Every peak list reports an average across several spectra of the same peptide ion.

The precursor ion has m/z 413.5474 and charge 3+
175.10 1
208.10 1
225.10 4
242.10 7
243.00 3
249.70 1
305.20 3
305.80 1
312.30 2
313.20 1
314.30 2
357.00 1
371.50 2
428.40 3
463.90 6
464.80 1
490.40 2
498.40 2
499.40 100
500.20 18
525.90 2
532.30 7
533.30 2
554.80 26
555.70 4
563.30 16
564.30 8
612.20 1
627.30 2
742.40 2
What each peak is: y3 (498.40); y5 (742.40); y6++ (428.40); y7++ (463.90); y8++ (499.40); y9++ (563.30); b2 (242.10); y8-H2O++ (490.40); b2-NH3 (225.10)
Putative IDs:
1. IQAALDEWHR - near certain, 99%
Modified residues: none
Formula: C55H83N17O16
Calculated mass: 1237.6204 Da
Intensity explained: 61%
Protein match: Malate synthase G (glcB, P37330)
Residues whose order the peaks leave open: D6-E7, W8-R10

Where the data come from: Sample: Escherichia coli. Fragmentation method: CID. MS2 resolution: low (0.5 m/z tolerance).